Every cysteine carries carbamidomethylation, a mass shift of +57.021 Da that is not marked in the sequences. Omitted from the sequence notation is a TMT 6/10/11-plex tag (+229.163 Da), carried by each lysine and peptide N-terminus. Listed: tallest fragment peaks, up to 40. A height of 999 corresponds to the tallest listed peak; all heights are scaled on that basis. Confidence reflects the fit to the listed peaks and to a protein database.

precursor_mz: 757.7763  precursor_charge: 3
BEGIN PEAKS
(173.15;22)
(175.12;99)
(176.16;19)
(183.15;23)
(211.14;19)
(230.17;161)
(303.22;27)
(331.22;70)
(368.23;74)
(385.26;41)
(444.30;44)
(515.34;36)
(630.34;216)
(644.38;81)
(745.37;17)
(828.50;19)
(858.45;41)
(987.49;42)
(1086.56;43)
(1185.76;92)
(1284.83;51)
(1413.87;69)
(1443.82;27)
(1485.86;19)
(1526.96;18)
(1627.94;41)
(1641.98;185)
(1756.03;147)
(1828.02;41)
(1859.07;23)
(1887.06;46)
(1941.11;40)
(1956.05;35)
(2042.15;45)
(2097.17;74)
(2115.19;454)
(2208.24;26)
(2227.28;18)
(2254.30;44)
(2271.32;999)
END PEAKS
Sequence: TLAEIAKVELDNMPLR (99%)
PTMs: only the fixed ones | Chemical formula: C95[13C]8H177N23[15N]2O29S | Monoisotopic mass: 2270.3074 Da | Source protein: Non-POU domain-containing octamer-binding protein (NONO, Q15233) | Neutral mass: 2270.307 Da
Fragment matches: y1 +R = 175.12, y3 +PL = 385.26, y5 +NM = 630.34, y6 +D = 745.37, y7 +L = 858.45, y8 +E = 987.49, y9 +V = 1086.56, y10 +K = 1443.82, y12 +IA = 1627.94, y14 +AE = 1828.02, y15 +L = 1941.11, b1 +T = 331.22, b2 +L = 444.30, b3 +A = 515.34, b4 +E = 644.38, b6 +IA = 828.50, b7 +K = 1185.76, b8 +V = 1284.83, b9 +E = 1413.87, b10 +L = 1526.96, b11 +D = 1641.98, b12 +N = 1756.03, b13 +M = 1887.06, y3-NH3 = 368.23, a1 = 303.22, a13 = 1859.07, precursor = 2271.32, internal PL-CO = 183.15, internal PL = 211.14, cleaved tag = 230.17

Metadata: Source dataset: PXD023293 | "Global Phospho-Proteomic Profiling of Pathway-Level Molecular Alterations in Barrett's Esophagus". In terms of species, the sample is from Homo sapiens. Sample conditions: material: esophageal biopsy; multiplexed: Barrett's esophagus, paired adjacent normal and non-Barrett's control biopsies. The digestion used trypsin. Spectrometer: Q Exactive HF-X. The software merged each recognised isotope cluster into one peak at charge 1.